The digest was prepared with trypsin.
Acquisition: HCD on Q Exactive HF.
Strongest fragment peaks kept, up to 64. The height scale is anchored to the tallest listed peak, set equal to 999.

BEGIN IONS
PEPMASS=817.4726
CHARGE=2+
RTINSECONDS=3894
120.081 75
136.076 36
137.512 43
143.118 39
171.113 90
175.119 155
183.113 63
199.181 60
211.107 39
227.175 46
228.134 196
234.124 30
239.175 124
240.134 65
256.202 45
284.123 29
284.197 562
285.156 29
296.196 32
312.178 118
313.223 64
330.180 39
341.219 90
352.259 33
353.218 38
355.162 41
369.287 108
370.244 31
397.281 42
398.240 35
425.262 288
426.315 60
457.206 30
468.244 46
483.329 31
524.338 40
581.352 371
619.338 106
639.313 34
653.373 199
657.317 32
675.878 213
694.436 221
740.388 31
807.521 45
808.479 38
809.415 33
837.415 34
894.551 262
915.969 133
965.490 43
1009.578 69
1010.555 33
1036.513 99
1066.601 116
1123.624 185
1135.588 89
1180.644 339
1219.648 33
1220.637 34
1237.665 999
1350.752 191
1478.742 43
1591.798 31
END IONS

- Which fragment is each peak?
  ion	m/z
y1 +R	175.119
y2 +H	312.178
y3 +L	425.262
y5 +GV	581.352
y6 +I	694.436
y7 +L	807.521
y8 +S	894.551
y9 +D	1009.578
y10 +G	1066.601
y11 +G	1123.624
y12 +G	1180.644
y13 +G	1237.665
y13(2+)	619.338
y14 +L	1350.752
y14(2+)	675.878
b2 +LG	171.113
b3 +I	284.197
b4 +L	397.281
b9	740.388
y13-H2O	1219.648
y13-NH3	1220.637
b10-H2O	809.415
a2	143.118
a3	256.202
a4	369.287
int IL-CO	199.181
int IL	227.175
int LGG	228.134
int LGGG	285.156
int GILG	341.219

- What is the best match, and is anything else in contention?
  LGILGGGGDSLIGVLHR (prob. 99%)

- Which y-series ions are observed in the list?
  y1, y2, y3, y5, y6, y7, y8, y9, y10, y11, y12, y13 and y14.